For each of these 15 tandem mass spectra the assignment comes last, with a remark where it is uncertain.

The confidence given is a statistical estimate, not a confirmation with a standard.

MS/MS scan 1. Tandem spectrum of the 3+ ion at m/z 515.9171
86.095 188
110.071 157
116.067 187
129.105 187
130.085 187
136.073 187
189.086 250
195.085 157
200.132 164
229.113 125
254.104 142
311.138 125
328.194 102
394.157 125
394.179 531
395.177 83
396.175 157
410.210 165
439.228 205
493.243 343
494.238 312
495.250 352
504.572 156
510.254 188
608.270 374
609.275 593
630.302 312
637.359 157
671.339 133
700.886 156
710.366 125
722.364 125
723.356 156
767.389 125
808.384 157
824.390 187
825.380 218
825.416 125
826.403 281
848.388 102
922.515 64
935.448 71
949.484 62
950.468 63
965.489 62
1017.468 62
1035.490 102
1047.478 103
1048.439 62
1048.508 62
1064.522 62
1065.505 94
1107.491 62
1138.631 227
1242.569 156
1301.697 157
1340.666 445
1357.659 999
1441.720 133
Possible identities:
- STVGHDLN(+0.98)LDVC(+57.02)SK (55%)
- STVGHDLNLDVC(+57.02)SK isolated at M+1 (10%)
Annotation, assuming the first:
- imm(L/I), 86.095
- imm(H), 110.071
- y1-H2O, 129.105
- y1-NH3, 130.085
- b2, 189.086
- y3, 394.179
- y4, 493.243
- y5, 608.270
- b8, 825.380
- y8, 949.484
- b10-H2O, 1035.490
- y9-NH3, 1047.478
- y12, 1357.659

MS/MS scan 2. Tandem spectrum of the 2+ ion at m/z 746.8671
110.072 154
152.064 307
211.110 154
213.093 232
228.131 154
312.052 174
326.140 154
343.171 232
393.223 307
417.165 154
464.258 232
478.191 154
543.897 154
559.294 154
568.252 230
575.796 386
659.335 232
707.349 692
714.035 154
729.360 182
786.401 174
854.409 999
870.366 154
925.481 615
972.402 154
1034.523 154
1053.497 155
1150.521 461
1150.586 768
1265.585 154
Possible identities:
- LNDPQAFNEAFAR (99%)
Elemental formula: C66H97N19O21; Precursor mass error: +6.0 ppm; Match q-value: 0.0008; Taxon: Escherichia coli
Annotation:
- b2-NH3, 211.110
- b2, 228.131
- b3-NH3, 326.140
- y3, 393.223
- y4, 464.258
- y10^2+, 575.796
- y6, 707.349
- y7, 854.409
- y9, 1053.497
- y10, 1150.586
- y11, 1265.585

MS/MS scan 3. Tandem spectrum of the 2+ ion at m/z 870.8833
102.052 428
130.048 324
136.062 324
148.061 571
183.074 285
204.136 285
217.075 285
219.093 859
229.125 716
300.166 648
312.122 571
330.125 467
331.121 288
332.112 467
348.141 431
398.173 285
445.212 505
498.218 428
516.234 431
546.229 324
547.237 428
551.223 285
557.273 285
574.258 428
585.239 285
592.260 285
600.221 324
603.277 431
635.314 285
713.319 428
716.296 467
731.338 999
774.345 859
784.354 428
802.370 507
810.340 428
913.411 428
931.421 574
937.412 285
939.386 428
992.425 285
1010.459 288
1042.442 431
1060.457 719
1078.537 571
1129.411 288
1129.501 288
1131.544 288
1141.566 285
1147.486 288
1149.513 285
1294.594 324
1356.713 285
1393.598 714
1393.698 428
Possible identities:
- SQ(+0.98)DLASQAEESFVEAE (95%)
Elemental formula: C72H109N17O33; Precursor mass error: +8.4 ppm; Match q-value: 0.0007; Taxon: Escherichia coli
Annotation:
- y1-H2O, 130.048
- y1, 148.061
- y3-H2O, 330.125
- b3, 332.112
- y3, 348.141
- b5-H2O, 498.218
- b5, 516.234
- b6, 603.277
- b7-H2O, 713.319
- b7, 731.338
- b8-H2O, 784.354
- b8, 802.370
- y7, 810.340
- b9-H2O, 913.411
- b9, 931.421
- y8, 939.386
- y9-H2O, 992.425
- b10-H2O, 1042.442
- b10, 1060.457
- b11, 1147.486
- b13, 1393.598

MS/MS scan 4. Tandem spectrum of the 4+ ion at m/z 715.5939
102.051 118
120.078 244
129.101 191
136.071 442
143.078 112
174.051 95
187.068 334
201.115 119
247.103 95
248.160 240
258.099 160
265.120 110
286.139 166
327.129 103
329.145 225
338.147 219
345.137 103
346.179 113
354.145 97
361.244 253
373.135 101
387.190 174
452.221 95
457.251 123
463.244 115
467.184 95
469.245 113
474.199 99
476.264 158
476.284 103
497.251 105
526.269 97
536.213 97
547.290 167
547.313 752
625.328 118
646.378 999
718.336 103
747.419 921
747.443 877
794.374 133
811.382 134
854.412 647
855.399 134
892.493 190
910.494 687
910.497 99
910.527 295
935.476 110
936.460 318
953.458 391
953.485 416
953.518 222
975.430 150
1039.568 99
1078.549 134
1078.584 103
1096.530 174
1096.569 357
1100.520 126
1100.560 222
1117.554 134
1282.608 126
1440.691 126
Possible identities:
- AAGEKPENGVFW(+3.99)ESAGEGEYTVADITK (85%)
Elemental formula: C125H187N31O46; Precursor mass error: +7.6 ppm; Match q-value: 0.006; Taxon: Escherichia coli
Annotation:
- y1-H2O, 129.101
- y2, 248.160
- int. YT, 265.120
- int. VAD, 286.139
- b4, 329.145
- int. FW(+3.99), 338.147
- int. ESAG, 345.137
- y3, 361.244
- int. GEGE, 373.135
- int. TVAD, 387.190
- y4, 476.264
- y5, 547.313
- y6, 646.378
- y7, 747.419
- b9, 854.412
- y8-H2O, 892.493
- y8, 910.494
- b10-H2O, 935.476
- b10-NH3, 936.460
- b10, 953.458
- b19^2+, 975.430
- y10-H2O, 1078.549
- y10, 1096.569
- b11, 1100.520
- y12, 1282.608
- y14, 1440.691

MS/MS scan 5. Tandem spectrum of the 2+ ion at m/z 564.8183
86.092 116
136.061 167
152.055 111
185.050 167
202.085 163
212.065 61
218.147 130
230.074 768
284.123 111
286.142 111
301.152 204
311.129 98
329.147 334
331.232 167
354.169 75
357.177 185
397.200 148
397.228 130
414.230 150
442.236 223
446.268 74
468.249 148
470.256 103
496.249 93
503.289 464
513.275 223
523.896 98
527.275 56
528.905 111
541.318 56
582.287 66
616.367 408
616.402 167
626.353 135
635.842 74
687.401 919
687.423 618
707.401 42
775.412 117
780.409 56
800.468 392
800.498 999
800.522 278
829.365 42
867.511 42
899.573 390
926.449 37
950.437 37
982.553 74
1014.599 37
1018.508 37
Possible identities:
- N(+0.98)NVLALGDLAK (50%)
- NN(+0.98)VLALGDLAK (50%)
Taxon: Escherichia coli
Annotation, assuming the first:
- a2, 202.085
- b2-H2O, 212.065
- y2, 218.147
- b2, 230.074
- int. LGD, 286.142
- a3, 301.152
- b3-H2O, 311.129
- b3, 329.147
- y3, 331.232
- int. ALGD, 357.177
- b4, 442.236
- y4, 446.268
- b5-NH3, 496.249
- y5, 503.289
- b5, 513.275
- y6, 616.367
- b6, 626.353
- y7, 687.401
- y8, 800.498
- y9, 899.573

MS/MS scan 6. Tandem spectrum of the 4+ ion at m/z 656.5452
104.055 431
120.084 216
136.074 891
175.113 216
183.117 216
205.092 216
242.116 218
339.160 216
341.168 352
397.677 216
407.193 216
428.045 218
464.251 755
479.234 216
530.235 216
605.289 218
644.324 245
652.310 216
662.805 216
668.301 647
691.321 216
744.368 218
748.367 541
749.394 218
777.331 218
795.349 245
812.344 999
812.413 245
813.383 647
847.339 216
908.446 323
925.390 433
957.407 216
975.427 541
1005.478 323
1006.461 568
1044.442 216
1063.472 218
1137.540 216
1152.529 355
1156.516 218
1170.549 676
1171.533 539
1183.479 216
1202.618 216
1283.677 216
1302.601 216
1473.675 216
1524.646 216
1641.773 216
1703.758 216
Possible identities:
- EVQVSHEVDFMTASSYGSGM(+15.99)STTR isolated at M+1 (80%)
Annotation:
- imm(M), 104.055
- imm(F), 120.084
- imm(Y), 136.074
- b3-H2O, 339.160
- y8-H2O^2+, 397.677
- y4, 464.251
- y6, 668.301
- y8-CH4SO, 748.367
- y8-NH3, 795.349
- y8, 812.344
- b8, 908.446
- b17-H2O^2+, 925.390
- y9-H2O, 957.407
- y9, 975.427
- b9-H2O, 1005.478
- b9-NH3, 1006.461
- y10-H2O, 1044.442
- b10-H2O, 1152.529
- b10, 1170.549
- b13, 1473.675

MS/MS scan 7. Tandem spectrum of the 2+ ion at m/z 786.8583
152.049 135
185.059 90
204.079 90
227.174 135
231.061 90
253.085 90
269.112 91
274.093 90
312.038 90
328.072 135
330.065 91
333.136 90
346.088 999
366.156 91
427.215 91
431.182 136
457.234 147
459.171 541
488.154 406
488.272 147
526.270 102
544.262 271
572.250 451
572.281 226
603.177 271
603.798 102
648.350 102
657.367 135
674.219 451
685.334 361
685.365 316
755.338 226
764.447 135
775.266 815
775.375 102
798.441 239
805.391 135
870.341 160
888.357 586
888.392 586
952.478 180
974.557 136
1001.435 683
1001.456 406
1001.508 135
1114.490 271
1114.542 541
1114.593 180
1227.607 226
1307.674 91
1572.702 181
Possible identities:
- DDDILILTADHGC(+57.02)D (99%)
Elemental formula: C64H101N17O27S; Precursor mass error: +15.7 ppm; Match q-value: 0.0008; Taxon: Escherichia coli
Annotation:
- int. IL, 227.174
- b2, 231.061
- b3-H2O, 328.072
- b3, 346.088
- b4, 459.171
- y4, 488.154
- a5, 544.262
- b5, 572.250
- y5, 603.177
- y6, 674.219
- b6, 685.334
- y7, 775.266
- y8-H2O, 870.341
- y8, 888.357
- y9, 1001.435
- y11, 1227.607

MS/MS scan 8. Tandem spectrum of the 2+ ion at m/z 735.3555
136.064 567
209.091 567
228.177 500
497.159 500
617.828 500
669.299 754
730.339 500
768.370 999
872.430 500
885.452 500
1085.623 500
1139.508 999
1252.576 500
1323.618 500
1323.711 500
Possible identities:
- HTMDIAVEAGNLAQ (90%)
Elemental formula: C61H100N18O22S; Precursor mass error: -1.1 ppm; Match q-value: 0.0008; Taxon: Escherichia coli
Annotation:
- b6, 669.299
- b7, 768.370
- y9, 872.430
- b11, 1139.508
- b12, 1252.576
- b13, 1323.618

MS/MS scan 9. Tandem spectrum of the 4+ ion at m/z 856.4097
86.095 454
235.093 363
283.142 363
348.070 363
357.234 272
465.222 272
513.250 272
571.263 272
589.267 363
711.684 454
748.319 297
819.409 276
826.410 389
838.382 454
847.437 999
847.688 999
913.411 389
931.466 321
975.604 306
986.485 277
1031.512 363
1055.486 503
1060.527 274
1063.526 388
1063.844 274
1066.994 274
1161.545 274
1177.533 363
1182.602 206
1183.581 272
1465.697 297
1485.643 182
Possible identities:
- HDFIAN(+0.98)GGELKPQENPNAQAIQDDLKDIDSE (50%)
Annotation:
- imm(L/I), 86.095
- y2, 235.093
- int. PNA, 283.142
- b4, 513.250
- y10^2+, 589.267
- b20^3+, 711.684
- y7, 819.409
- b15^2+, 826.410
- b10, 1055.486
- b29^3+, 1063.526
- b20^2+, 1066.994
- y10, 1177.533
- b11, 1183.581

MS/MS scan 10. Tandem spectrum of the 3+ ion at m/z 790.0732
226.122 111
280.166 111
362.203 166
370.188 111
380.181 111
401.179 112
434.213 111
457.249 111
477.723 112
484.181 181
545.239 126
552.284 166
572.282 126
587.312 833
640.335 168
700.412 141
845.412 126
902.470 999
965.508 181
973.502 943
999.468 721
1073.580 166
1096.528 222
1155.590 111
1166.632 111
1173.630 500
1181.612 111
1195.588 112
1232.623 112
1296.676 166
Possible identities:
- SQTVHFQGNPVTVAN(+0.98)SIPQAGSK (85%)
Elemental formula: C102H162N30O35; Precursor mass error: +6.7 ppm; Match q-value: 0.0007; Taxon: Escherichia coli
Annotation:
- int. PQ, 226.122
- y4, 362.203
- b8-H2O^2+, 434.213
- y6, 587.312
- y7, 700.412
- y9, 902.470
- y10, 973.502
- b9, 999.468
- b10, 1096.528
- y12-H2O, 1155.590
- y12, 1173.630
- b11, 1195.588

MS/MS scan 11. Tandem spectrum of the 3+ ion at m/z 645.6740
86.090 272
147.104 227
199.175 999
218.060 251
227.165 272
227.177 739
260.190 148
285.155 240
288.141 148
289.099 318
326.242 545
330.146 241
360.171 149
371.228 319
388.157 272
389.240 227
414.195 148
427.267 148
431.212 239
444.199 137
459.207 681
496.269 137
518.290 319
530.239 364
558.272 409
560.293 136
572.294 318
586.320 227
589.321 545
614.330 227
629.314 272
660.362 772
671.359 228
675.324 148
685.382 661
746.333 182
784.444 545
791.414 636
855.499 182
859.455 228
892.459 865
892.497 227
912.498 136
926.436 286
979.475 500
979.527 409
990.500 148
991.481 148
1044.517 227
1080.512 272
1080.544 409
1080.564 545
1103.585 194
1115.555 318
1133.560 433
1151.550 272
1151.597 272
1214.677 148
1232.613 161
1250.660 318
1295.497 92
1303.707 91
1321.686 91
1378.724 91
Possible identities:
- IIVACGGAVATSTMAAEEIK (99%)
Elemental formula: C82H143N21O28S2; Precursor mass error: +7.7 ppm; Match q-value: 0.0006; Taxon: Escherichia coli
Annotation:
- int. CGG, 218.060
- b2, 227.177
- int. GGAV, 285.155
- int. ACGG, 289.099
- b3, 326.242
- y3-H2O, 371.228
- y3, 389.240
- y4, 518.290
- y5-NH3, 572.294
- y5, 589.321
- b7, 614.330
- y6, 660.362
- b8, 685.382
- b9, 784.444
- y8, 892.459
- y9, 979.475
- y10, 1080.512
- y11-H2O, 1133.560
- y11, 1151.550
- y12-H2O, 1232.613
- y13, 1321.686

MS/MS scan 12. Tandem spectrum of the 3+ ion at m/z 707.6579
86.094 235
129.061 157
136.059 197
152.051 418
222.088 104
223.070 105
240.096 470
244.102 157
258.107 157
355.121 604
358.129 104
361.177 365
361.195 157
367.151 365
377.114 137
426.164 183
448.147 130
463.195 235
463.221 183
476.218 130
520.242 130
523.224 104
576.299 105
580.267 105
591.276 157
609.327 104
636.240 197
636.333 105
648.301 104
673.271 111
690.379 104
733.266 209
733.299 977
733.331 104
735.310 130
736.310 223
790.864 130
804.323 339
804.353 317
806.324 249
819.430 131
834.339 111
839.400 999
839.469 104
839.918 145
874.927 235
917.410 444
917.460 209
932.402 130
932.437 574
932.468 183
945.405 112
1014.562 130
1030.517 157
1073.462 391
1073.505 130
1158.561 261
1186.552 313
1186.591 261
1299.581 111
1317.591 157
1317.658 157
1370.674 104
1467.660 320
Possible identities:
- EQDAPITADQLLAPC(+57.02)DGER with a sodium ion in place of a proton (+21.982 Da); the site is not settled (90%)
Taxon: Escherichia coli
Annotation:
- imm(L/I), 86.094
- b2-H2O, 240.096
- b2, 258.107
- b3-H2O, 355.121
- y3, 361.177
- y6^2+, 367.151
- b4-H2O, 426.164
- y4, 476.218
- int. PITAD(+21.98), 520.242
- b5-H2O, 523.224
- y5, 636.240
- int. PITAD(+21.98)Q, 648.301
- y6, 733.299
- y14^2+, 790.864
- y7, 804.323
- y15^2+, 839.400
- y16^2+, 874.927
- y8, 917.410
- y17^2+, 932.437
- b9-H2O, 945.405
- y9, 1030.517
- b10-H2O, 1073.462
- y10, 1158.561
- b11-H2O, 1186.552
- b13-H2O, 1370.674
- y13, 1467.660

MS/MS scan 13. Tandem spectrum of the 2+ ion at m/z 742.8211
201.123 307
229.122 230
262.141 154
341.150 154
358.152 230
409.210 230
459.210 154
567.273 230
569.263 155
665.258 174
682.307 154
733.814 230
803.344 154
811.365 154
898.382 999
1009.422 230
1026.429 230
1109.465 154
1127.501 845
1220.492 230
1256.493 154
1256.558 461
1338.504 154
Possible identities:
- DLETQSQ(+0.98)DGTFDK (95%)
Elemental formula: C61H93N15O28; Precursor mass error: -2.6 ppm; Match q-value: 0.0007; Taxon: Escherichia coli
Annotation:
- a2, 201.123
- b2, 229.122
- y2, 262.141
- y3, 409.210
- b4, 459.210
- b5-H2O, 569.263
- y6, 682.307
- parent-H2O^2+, 733.814
- b7, 803.344
- y8, 898.382
- y9-NH3, 1009.422

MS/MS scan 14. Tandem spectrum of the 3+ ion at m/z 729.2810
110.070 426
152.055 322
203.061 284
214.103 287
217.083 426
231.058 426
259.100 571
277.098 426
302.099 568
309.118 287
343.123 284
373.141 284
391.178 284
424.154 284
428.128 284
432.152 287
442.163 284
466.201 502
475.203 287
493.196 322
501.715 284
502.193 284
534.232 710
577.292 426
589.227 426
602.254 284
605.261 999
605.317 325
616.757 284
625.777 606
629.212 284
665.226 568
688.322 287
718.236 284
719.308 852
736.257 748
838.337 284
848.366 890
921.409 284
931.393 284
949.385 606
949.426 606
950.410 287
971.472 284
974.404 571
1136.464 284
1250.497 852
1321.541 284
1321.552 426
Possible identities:
- RDDFANETADDAEAGDSEEE (99%)
Elemental formula: C85H124N24O44; Precursor mass error: +0.4 ppm; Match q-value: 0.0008; Taxon: Escherichia coli
Annotation:
- int. SE, 217.083
- y2, 277.098
- int. ADD, 302.099
- b8-H2O^2+, 466.201
- b8^2+, 475.203
- b9-H2O^2+, 501.715
- b4, 534.232
- b5, 605.261
- y6, 665.226
- b6, 719.308
- y7, 736.257
- b16-H2O^2+, 838.337
- b7, 848.366
- a8, 921.409
- b8-H2O, 931.393
- b8, 949.385
- b11, 1250.497
- b12, 1321.541

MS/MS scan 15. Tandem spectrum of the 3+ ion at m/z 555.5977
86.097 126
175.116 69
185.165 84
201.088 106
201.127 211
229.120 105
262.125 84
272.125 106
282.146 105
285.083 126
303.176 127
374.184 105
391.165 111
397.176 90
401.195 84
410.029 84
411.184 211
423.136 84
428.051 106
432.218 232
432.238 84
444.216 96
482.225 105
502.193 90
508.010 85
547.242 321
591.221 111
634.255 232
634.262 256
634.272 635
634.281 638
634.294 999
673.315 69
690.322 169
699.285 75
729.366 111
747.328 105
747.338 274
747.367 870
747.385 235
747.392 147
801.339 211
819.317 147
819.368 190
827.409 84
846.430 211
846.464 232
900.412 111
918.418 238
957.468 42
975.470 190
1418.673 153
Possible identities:
- EVAEAW(+3.99)EVLSDEQR (90%)
Elemental formula: C70H109N19O28; Precursor mass error: +1.4 ppm; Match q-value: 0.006; Taxon: Escherichia coli
Annotation:
- imm(L/I), 86.097
- y1, 175.116
- int. AE, 201.088
- a2, 201.127
- b2, 229.120
- int. AEA, 272.125
- b3-H2O, 282.146
- y2, 303.176
- y6^2+, 374.184
- b4-H2O, 411.184
- y3, 432.218
- b5-H2O, 482.225
- y4, 547.242
- y5, 634.281
- b6, 690.322
- y6-H2O, 729.366
- y6, 747.367
- b7-H2O, 801.339
- b7, 819.368
- y7, 846.430
- b8-H2O, 900.412
- b8, 918.418
- y8-H2O, 957.468
- y8, 975.470
- y12-H2O, 1418.673

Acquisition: Source species: Escherichia coli. Digestion protease: trypsin. Data were collected on TripleTOF 5600.